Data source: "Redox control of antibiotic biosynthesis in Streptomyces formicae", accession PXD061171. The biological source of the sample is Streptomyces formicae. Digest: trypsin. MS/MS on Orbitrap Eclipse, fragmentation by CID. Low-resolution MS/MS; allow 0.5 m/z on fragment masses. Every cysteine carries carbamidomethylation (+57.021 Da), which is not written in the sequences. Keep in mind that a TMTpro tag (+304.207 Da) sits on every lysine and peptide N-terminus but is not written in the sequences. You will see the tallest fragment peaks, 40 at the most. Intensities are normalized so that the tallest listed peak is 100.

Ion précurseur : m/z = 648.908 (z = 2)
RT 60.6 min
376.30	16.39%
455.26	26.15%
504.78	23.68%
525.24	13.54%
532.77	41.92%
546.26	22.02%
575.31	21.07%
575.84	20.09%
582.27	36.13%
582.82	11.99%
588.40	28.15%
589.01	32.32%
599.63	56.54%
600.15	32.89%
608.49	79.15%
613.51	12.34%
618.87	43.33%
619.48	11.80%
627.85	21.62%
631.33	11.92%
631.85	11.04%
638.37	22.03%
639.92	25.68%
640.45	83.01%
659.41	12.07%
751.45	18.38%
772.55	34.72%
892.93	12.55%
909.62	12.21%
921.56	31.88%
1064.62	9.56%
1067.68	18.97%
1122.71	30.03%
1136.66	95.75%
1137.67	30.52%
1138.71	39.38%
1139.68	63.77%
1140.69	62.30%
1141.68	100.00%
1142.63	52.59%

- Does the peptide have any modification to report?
  No, none.

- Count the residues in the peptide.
  It contains 9 residues.

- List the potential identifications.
  AGLLLHVNR
Probability correct: 99%

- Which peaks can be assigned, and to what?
  376.30	b1
455.26	b6^2
504.78	b7^2
525.24	y4
546.26	b3
638.37	y5
639.92	prec-18^2
659.41	b4
751.45	y6
772.55	b5
909.62	b6
921.56	y8
1122.71	b8

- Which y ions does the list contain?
  y4, y5, y6 and y8.